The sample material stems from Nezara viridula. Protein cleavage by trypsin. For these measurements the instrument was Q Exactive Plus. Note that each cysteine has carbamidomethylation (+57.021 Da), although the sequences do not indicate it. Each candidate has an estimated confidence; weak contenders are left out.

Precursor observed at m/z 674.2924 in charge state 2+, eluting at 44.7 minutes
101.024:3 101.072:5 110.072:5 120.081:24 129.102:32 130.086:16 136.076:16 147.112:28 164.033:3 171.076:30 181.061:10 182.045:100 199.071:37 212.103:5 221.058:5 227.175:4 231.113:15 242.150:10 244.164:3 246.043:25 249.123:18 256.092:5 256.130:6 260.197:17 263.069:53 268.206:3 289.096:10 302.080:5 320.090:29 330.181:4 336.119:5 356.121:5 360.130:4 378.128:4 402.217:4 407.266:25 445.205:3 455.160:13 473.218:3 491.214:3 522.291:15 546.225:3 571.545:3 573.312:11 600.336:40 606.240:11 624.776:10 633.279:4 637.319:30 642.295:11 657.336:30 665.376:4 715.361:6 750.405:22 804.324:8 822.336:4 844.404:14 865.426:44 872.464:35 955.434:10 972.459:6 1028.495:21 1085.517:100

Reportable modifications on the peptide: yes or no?
Yes, list oxidation on M2.

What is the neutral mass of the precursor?
1346.570 Da, i.e. (m/z − 1.00728) × 2.

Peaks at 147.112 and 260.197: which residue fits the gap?
Subtraction gives 113.085, which matches the residue mass of leucine or isoleucine (L/I) (113.084).

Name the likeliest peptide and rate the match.
- DM(ox)GYDIDDFLK - almost certain, 99%

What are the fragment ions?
{"120.081": "imm F", "129.102": "y1-H2O", "130.086": "y1-NH3", "136.076": "imm Y", "147.112": "y1", "199.071": "b2-CH4SO", "256.092": "b3-CH4SO", "260.197": "y2", "263.069": "b2", "302.080": "b3-H2O", "320.090": "b3", "336.119": "int(GYD)", "378.128": "int(DDF)", "407.266": "y3", "491.214": "int(IDDF)", "522.291": "y4", "637.319": "y5", "642.295": "parent-CH4SO(2+)", "750.405": "y6", "865.426": "y7", "1028.495": "y8", "1085.517": "y9"}

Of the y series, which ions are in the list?
y1, y2, y3, y4, y5, y6, y7, y8 and y9.

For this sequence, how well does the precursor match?
Since the calculated m/z is 674.2923, the error works out to +0.2 ppm.

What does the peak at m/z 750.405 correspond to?
The signal at m/z 750.405 corresponds to y6, namely the last 6 residues (IDDFLK), charge 1+.

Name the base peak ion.
m/z 1085.517: y9, the last 9 residues (GYDIDDFLK), charge 1+.